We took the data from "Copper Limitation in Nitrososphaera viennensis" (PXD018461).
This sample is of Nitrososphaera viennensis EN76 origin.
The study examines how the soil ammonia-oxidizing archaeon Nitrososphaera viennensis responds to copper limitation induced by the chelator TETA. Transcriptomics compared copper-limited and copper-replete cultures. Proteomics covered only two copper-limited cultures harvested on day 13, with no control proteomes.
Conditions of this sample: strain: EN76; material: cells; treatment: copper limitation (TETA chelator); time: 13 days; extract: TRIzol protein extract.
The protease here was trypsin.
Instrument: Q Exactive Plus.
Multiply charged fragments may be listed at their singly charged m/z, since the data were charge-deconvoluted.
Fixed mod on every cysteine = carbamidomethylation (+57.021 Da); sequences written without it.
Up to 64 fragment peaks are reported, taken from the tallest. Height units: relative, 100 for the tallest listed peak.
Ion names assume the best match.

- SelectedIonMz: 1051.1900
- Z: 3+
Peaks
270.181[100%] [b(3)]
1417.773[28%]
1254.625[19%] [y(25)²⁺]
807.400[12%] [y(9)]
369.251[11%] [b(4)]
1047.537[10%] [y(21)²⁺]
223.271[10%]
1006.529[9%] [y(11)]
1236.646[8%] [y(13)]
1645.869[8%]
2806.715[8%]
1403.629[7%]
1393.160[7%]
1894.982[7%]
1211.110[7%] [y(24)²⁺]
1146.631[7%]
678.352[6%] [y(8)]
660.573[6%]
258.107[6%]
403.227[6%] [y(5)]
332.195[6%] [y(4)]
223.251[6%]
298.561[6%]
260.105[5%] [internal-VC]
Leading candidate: GVIVCDSAQQAMEAVDKIMVAKEFGAAAGGK, probable
Modified residues: only the fixed ones
Calculated monoisotopic mass: 3150.5512 Da
Precursor mass error: -1.0 ppm
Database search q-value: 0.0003
Protein match: Phosphoribosylamine--glycine ligase (purD, A0A060HHQ0)
Protein positions: 199-229
Protein's organism: Nitrososphaera viennensis
Observed mass: 3150.548 Da
Order not fixed by the main ion series: G1-I3, C5-D6, A8-Q10, A11-I18, M19-V20, A21-K22, F24-A26, A28-K31